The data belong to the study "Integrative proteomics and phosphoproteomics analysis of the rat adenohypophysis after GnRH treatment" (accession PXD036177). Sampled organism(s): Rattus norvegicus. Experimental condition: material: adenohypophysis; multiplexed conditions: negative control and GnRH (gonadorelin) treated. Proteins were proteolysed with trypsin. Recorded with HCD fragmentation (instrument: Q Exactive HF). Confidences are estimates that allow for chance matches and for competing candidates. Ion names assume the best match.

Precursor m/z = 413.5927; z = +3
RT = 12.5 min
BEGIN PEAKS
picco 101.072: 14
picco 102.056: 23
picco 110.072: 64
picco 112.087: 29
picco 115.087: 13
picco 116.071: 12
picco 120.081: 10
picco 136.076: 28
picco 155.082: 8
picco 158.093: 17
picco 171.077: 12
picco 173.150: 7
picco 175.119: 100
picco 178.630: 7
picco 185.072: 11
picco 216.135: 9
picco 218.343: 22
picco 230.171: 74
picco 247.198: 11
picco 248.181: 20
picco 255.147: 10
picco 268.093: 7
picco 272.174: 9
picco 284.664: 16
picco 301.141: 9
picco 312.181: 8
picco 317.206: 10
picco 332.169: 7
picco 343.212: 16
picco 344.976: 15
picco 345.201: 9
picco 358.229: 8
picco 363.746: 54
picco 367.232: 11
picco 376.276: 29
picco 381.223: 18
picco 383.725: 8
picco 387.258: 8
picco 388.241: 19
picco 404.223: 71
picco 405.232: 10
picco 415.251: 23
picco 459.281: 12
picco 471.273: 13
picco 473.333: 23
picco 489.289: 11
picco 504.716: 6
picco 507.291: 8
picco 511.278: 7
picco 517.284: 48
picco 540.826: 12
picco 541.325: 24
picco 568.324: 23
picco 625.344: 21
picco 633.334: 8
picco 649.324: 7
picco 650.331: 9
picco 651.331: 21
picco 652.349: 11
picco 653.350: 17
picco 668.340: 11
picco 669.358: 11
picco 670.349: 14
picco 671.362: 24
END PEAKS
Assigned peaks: no assignments
Best candidate: none found